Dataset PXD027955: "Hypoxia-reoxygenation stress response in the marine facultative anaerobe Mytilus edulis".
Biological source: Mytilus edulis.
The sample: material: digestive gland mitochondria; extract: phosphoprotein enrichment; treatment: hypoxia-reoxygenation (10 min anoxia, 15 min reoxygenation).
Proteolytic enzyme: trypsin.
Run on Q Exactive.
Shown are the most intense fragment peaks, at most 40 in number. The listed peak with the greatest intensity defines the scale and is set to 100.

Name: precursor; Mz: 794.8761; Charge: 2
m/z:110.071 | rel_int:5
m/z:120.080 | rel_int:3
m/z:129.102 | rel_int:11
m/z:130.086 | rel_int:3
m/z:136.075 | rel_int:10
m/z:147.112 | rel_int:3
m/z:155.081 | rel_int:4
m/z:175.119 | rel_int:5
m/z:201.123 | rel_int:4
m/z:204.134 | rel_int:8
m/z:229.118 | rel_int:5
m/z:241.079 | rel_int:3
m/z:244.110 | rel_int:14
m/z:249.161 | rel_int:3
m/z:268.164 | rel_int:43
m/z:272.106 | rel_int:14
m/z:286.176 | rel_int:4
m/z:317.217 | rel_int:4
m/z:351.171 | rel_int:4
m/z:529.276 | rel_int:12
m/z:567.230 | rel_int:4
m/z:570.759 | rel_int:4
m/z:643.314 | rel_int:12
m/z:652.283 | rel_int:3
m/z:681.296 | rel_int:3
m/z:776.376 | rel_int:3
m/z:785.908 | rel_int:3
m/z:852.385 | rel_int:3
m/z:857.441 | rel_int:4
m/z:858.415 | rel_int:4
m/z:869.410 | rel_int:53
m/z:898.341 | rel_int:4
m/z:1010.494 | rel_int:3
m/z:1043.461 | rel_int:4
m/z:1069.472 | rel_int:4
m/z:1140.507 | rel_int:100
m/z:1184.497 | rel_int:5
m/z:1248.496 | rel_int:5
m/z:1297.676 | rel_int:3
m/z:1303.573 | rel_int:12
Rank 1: ATLYPC[Propionamide]PENPQER, probability 75%; alternatively something else, probability 25%
Measured neutral mass: 1587.738 Da
Interpreted peaks: 175.119 = y(1) | 529.276 = y(4) | 643.314 = y(5) | 869.410 = y(7) | 1043.461 = y(8) | 1140.507 = y(9) | 570.759 = y(9)++ | 1303.573 = y(10) | 652.283 = y(10)++ | 286.176 = b(3) | 852.385 = y(7)-NH3 | 155.081 = b(2)-H2O | 268.164 = b(3)-H2O | 244.110 = int PC[Propionamide]-CO | 272.106 = int PC[Propionamide] | 136.075 = Imm-Y